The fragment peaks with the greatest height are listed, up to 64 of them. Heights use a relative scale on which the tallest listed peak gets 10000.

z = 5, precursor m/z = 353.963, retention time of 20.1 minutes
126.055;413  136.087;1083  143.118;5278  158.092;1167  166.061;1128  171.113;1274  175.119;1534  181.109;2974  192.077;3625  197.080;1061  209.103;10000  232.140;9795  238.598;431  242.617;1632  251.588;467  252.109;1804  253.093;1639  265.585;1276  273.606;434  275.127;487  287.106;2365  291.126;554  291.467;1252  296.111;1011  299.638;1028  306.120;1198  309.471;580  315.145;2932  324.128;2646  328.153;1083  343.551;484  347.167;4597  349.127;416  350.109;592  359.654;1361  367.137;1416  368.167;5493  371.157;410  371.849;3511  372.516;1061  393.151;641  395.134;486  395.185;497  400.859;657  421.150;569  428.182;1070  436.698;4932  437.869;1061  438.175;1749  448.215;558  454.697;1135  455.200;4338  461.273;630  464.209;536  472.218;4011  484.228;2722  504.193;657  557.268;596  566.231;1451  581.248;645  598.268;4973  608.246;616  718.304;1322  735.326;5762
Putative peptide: AHDNQSGLAHHNHDGR (99%)
Modifications: none
Chemical formula: C70H104N30O25
Share of listed intensity explained: 77%
Bonds covered: 13 of 15
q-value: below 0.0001
Peak annotations: 175.119: y1; 232.140: y2; 347.167: y3; 484.228: y4; 242.617: y4(2+); 598.268: y5; 299.638: y5(2+); 735.326: y6; 368.167: y6(2+); 436.698: y7(2+); 291.467: y7(3+); 472.218: y8(2+); 315.145: y8(3+); 557.268: y10(2+); 371.849: y10(3+); 400.859: y11(3+); 209.103: b2; 324.128: b3; 438.175: b4; 566.231: b5; 158.092: y1-NH3; 581.248: y5-NH3; 291.126: y5-NH3(2+); 718.304: y6-NH3; 359.654: y6-NH3(2+); 428.182: y7-NH3(2+); 306.120: b3-H2O; 421.150: b4-NH3; 181.109: a2; 143.118: internal GL-CO; 171.113: internal GL; 252.109: internal HN; 253.093: internal HD; 275.127: internal HH; 367.137: internal HDN; 504.193: internal HNHD

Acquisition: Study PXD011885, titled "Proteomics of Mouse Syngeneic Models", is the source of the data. The sample analysed here came from Mus musculus. Experimental condition: strain: LLCsr; tumor type: lung cancer; extract: membrane-enriched fraction. Proteolysis was carried out with trypsin. Spectra were acquired by HCD fragmentation; the instrument was Q Exactive.